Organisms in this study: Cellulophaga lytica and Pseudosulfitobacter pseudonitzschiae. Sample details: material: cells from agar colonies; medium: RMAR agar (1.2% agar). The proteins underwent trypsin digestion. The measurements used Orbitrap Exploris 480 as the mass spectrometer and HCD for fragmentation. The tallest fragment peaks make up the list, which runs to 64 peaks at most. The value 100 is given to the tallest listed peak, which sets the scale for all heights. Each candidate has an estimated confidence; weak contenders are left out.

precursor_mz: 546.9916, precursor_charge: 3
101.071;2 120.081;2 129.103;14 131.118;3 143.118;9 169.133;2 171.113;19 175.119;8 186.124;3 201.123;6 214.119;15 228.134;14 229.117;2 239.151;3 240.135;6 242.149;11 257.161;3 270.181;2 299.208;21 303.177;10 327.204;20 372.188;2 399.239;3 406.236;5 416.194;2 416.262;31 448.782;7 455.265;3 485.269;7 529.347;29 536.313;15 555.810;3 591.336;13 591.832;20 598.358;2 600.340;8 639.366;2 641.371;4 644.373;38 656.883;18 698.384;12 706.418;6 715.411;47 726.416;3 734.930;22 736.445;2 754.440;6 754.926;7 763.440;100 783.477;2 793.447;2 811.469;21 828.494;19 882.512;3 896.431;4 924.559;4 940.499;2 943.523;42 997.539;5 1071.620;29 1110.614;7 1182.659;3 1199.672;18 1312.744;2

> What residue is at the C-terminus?
R = arginine.

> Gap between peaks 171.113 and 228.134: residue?
Peak-to-peak difference 57.021; matches glycine (G), residue mass 57.021.

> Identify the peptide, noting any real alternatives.
- IGGVIQKDIADILQR - 0.99

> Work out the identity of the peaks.
101.071,Q immonium
143.118,a(2)
171.113,b(2)
175.119,y(1)
201.123,internal-DI-CO
214.119,internal-GGV
228.134,b(3)
229.117,internal-DI
242.149,internal-IQ
257.161,internal-QK
270.181,internal-GVI
299.208,a(4)
303.177,y(2)
327.204,b(4)
372.188,internal-QKD
399.239,y(3)-NH3
406.236,b(8)^2
416.262,y(3)
485.269,internal-IQKD
529.347,y(4)
536.313,y(9)^2
555.810,b(11)^2
591.336,y(10)-H2O^2
591.832,y(10)-NH3^2
600.340,y(10)^2
644.373,y(5)
656.883,y(11)^2
698.384,y(6)-NH3
706.418,y(12)^2
715.411,y(6)
726.416,y(13)-NH3^2
734.930,y(13)^2
754.440,y(14)-H2O^2
754.926,y(14)-NH3^2
763.440,y(14)^2
783.477,a(8)
811.469,b(8)
828.494,y(7)
924.559,b(9)
943.523,y(8)
1071.620,y(9)
1110.614,b(11)
1182.659,y(10)-NH3
1199.672,y(10)

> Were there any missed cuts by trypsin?
n = 1; after K7.